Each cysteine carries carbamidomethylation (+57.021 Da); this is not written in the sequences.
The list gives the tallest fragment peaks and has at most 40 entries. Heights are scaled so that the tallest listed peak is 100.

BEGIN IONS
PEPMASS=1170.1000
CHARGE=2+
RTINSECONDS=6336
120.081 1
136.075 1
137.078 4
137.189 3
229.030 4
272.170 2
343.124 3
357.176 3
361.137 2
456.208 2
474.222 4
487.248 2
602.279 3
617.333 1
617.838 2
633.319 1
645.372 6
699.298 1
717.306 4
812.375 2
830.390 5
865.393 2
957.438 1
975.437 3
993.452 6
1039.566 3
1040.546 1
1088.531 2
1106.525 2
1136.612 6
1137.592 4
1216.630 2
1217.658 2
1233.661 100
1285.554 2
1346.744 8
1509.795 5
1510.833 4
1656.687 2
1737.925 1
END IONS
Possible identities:
  DSSALQDLYIPPPPAEPYIPR (almost certain)
Modifications: none
Formula: C108H163N25O33
Calculated monoisotopic mass: 2338.1845 Da
Precursor error: +0.4 ppm
Share of listed intensity explained: 84%
Cleavages seen: 11 of 20
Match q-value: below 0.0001
Protein match: Connector enhancer of kinase suppressor of ras 2 (CNKSR2, Q8WXI2)
Location: 344-364
Species: Homo sapiens
Stretches of unproven order: D1-A4, P13-E16, P17-I19, P20-R21
Assigned peaks: 272.170 y2; 645.372 y5; 1039.566 y9; 1136.612 y10; 1233.661 y11; 617.333 y11²⁺; 1346.744 y12; 1509.795 y13; 1737.925 y15; 361.137 b4; 474.222 b5; 602.279 b6; 717.306 b7; 830.390 b8; 993.452 b9; 1106.525 b10; 1216.630 y11-NH3; 343.124 b4-H2O; 456.208 b5-H2O; 699.298 b7-H2O; 812.375 b8-H2O; 975.437 b9-H2O; 1088.531 b10-H2O; 357.176 int. LQD; 136.075 Y immonium; 617.838 y11²⁺ isotope

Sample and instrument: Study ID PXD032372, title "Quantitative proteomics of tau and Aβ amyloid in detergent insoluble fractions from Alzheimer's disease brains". The sample was sourced from Homo sapiens. Recorded for this sample: material: frontal cortex; clinical group: Alzheimer's disease. The proteins had been digested by trypsin. Mass spectrometer: Orbitrap Eclipse. Fragmentation method: HCD.